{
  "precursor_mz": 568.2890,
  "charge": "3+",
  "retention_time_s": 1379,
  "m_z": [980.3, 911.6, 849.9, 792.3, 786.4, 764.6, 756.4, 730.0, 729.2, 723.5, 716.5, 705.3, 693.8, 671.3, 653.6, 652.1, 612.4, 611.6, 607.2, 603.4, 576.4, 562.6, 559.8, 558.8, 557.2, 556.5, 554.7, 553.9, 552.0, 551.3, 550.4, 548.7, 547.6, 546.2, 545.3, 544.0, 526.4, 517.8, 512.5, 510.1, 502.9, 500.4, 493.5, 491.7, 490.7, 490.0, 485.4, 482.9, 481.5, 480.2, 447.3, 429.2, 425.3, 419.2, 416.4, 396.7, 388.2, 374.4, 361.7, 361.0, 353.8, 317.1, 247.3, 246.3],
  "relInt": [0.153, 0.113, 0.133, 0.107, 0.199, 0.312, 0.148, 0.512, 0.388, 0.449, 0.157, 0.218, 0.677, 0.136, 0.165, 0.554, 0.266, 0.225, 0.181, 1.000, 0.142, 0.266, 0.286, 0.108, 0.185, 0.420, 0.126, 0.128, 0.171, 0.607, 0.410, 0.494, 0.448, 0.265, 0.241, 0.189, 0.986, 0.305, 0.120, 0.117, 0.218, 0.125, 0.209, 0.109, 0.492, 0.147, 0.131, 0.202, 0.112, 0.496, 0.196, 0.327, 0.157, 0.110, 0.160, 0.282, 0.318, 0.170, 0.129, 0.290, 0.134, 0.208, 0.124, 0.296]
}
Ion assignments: y2 +AR at 246.3, y3 +A at 317.1, y4 +Y at 480.2, y5 +A at 551.3, y6 +T at 652.1, y7 +A at 723.5, y11 2+ at 548.7, b3 +(+304.21)-SSA at 550.4, b4 +G at 607.2, b6 +NA at 792.3, b7 2+ +G at 425.3, b8 +M at 980.3, b8 2+ at 490.7, b9 2+ +A at 526.4, b11 2+ +TA at 612.4, b12 2+ +Y at 693.8, b13 2+ +A at 729.2, b7-H2O 2+ at 416.4, b11-H2O 2+ at 603.4, prec-H2O 3+ at 562.6
Peptide matches:
1) (+304.21)-SSAGNAGMATAYAAR (99%)
Calculated monoisotopic mass: 1701.8429 Da
Backbone bonds with an ion: 10 of 14
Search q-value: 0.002
Observed mass: 1701.845 Da
Termini: one end was not made by the enzyme
Residues the ladder does not order: S1-A3, N5-A6, A14-R15

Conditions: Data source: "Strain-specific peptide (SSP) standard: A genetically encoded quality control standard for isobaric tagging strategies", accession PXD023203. The sample analysed here came from Mus musculus. Sample conditions: material: liver; mixed channels: liver from 8 mouse strains (129S1/SvImJ, A/J, C57BL/6J, CAST/EiJ, NOD/ShiLtJ, NZO/HlLtJ, PWK/PhJ, WSB/EiJ). The protease here was trypsin. The mass spectrometer used was Orbitrap Eclipse, with CID as the fragmentation method. The fragment scans are low resolution (about ±0.5 m/z).